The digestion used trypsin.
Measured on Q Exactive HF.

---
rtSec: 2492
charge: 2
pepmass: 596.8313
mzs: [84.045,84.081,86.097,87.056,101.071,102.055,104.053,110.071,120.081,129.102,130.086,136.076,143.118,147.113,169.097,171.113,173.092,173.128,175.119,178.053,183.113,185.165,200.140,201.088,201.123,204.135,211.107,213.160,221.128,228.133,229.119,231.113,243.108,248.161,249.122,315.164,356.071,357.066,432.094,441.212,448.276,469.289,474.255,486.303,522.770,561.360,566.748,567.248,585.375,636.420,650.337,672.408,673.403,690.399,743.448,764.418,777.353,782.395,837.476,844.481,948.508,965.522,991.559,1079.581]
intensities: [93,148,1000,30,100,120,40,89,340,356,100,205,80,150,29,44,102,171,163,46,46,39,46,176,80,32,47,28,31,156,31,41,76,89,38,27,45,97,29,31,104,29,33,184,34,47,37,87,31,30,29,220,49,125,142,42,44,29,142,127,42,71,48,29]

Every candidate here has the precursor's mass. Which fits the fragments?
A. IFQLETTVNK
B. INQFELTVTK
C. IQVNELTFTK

The answer is B. Compare the matched b and y ions: 2 for A, 9 for B and 3 for C.

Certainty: 99%
Peak identities: 86.10 -> L/I immonium, 129.10 -> y1-H2O, 120.08 -> F immonium, 228.13 -> b2, 147.11 -> y1, 84.08 -> K-NH3 immonium, 837.48 -> y7, 690.40 -> y6, 102.06 -> E immonium, 448.28 -> y4, 130.09 -> y1-NH3, 101.07 -> Q immonium, 84.05 -> E-H2O immonium, 248.16 -> y2, 965.52 -> y8, 211.11 -> b2-NH3, 561.36 -> y5, 200.14 -> a2, 948.51 -> y8-NH3, 474.26 -> y8-H2O^2+, 87.06 -> N immonium, 1079.58 -> y9